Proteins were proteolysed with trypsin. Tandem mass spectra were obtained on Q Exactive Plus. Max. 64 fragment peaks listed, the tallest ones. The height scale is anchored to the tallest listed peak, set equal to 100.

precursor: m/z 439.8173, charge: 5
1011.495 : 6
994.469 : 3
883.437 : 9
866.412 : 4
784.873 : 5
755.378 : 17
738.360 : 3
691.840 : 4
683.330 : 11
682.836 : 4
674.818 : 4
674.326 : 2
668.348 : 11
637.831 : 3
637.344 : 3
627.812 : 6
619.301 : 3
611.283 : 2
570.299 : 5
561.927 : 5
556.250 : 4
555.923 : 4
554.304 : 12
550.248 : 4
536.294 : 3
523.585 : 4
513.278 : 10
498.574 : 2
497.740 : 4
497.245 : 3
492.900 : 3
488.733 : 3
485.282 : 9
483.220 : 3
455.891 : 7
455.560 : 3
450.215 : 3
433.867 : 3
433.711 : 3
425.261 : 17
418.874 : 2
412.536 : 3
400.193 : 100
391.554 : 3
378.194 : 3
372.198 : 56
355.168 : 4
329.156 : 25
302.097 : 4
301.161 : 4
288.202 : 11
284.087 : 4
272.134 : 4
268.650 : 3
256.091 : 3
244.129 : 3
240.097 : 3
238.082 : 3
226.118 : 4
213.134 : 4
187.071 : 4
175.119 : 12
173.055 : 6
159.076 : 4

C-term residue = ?
Residue: arginine (R).

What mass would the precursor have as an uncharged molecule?
Taking the proton mass 1.00728 off the m/z and then multiplying by 5 gives 2194.050 Da.

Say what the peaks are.
y_1 175.119 | y_2 288.202 | y_3 425.261 | y_3++ 213.134 | y_4 554.304 | y_5 668.348 | y_6 755.378 | y_6++ 378.194 | y_7 883.437 | y_8 1011.495 | y_9++ 570.299 | y_10++ 627.812 | y_10+++ 418.874 | y_11++ 691.840 | y_13++ 784.873 | y_13+++ 523.585 | b_2 272.134 | b_3 329.156 | b_4 400.193 | b_5 513.278 | y_4-H2O 536.294 | y_4-H2O++ 268.650 | y_7-NH3 866.412 | y_7-NH3++ 433.711 | y_8-NH3 994.469 | y_8-H2O++ 497.245 | y_8-NH3++ 497.740 | y_10-NH3++ 619.301 | y_11-H2O++ 682.836 | y_11-NH3++ 683.330 | a_3 301.161 | a_4 372.198 | a_5 485.282 | internal GE-CO 159.076 | internal DG 173.055 | internal GE 187.071 | internal DK 244.129

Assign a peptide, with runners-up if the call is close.
RDGALNGEQDKQQSNEHLR, firm